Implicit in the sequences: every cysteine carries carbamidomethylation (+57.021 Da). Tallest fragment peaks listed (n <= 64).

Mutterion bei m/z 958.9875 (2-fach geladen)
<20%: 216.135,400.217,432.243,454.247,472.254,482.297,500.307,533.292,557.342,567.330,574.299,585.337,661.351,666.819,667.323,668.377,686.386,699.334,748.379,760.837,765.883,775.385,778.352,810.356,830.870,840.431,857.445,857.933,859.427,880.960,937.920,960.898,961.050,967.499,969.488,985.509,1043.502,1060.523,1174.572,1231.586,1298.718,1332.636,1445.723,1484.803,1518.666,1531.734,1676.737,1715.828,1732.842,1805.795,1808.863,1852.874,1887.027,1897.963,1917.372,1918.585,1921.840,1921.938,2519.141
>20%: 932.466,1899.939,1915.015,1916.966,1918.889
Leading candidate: LAWTLTGNQPSSQTPTSK (confidence 99%)
Modified residues: none | Molecular formula: C83H133N23O29 | Matched intensity: 49% | Backbone bonds with an ion: 11 of 17 | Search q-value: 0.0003 | From protein: Gamma-tubulin complex component 3 (Tubgcp3, P58854) | Residues: 201-218 | Organism: Mus musculus | Precursor neutral mass: 1915.960 Da | Order not shown by the fragments: L1-A2, W3-T4, P10-S11, P15-K18
Peaks accounted for:
432.24 → y4
533.29 → y5
661.35 → y6
748.38 → y7
932.47 → y9
1060.52 → y10
1174.57 → y11
1231.59 → y12
1332.64 → y13
666.82 → y13^2
1445.72 → y14
1732.84 → y16
472.25 → b4
585.34 → b5
686.39 → b6
857.45 → b8
985.51 → b9
216.14 → y2-H2O
1043.50 → y10-NH3
1715.83 → y16-NH3
454.25 → b4-H2O
567.33 → b5-H2O
668.38 → b6-H2O
840.43 → b8-NH3
967.50 → b9-H2O
557.34 → a5
1916.97 → precursor

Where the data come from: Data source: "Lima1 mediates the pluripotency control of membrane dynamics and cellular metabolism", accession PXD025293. Sample origin: Mus musculus. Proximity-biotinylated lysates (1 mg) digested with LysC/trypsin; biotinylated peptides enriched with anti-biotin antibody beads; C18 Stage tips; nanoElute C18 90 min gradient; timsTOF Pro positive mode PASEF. Sample conditions: treatment: proximity-dependent biotinylation of Lima1 interactors; extract: anti-biotin antibody enrichment of biotinylated peptides. Proteolysis: trypsin. The peptides were measured on timsTOF Pro. The software merged each recognised isotope cluster into one peak at charge 1.